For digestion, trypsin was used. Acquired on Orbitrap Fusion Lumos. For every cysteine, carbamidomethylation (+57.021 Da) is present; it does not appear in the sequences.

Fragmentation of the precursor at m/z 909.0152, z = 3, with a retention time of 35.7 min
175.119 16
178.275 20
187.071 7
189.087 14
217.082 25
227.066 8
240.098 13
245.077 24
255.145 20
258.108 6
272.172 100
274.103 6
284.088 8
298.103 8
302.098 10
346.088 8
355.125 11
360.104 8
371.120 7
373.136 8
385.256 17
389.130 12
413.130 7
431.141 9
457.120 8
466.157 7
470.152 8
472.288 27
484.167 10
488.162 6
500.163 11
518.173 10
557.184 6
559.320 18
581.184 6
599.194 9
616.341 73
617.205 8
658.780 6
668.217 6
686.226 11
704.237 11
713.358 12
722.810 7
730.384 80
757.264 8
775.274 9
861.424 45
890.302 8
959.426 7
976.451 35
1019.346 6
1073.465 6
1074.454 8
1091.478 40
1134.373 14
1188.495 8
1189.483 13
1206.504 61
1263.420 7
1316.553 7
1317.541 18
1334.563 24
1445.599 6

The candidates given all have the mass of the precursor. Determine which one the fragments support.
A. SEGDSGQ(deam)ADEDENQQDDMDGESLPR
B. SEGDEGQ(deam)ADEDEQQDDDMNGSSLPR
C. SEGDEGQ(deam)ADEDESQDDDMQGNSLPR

B

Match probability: 99%
Fragment ions: 175.119 (y1); 187.071 (int EG); 189.087 (a2); 217.082 (b2); 227.066 (int DE-H2O); 240.098 (int EQ-H2O); 245.077 (int DE); 255.145 (y2-NH3); 258.108 (int EQ); 272.172 (y2); 274.103 (b3); 284.088 (int EGD-H2O); 302.098 (int EGD); 346.088 (int DDD); 355.125 (int DEQ-H2O); 360.104 (int DED); 371.120 (b4-H2O); 373.136 (int DEQ); 385.256 (y3); 389.130 (b4); 431.141 (int EGDE); 472.288 (y4); 500.163 (b5-H2O); 518.173 (b5); 557.184 (b6-H2O); 559.320 (y5); 616.341 (y6); 658.780 (y12-H2O++); 686.226 (b7-H2O); 704.237 (b7); 713.358 (y7-NH3); 722.810 (y13-H2O++); 730.384 (y7); 757.264 (b8-H2O); 775.274 (b8); 861.424 (y8); 890.302 (b9); 959.426 (y9-NH3); 976.451 (y9); 1019.346 (b10); 1073.465 (y10-H2O); 1074.454 (y10-NH3); 1091.478 (y10); 1134.373 (b11); 1188.495 (y11-H2O); 1189.483 (y11-NH3); 1206.504 (y11); 1263.420 (b12); 1316.553 (y12-H2O); 1317.541 (y12-NH3); 1334.563 (y12); 1445.599 (y13-NH3)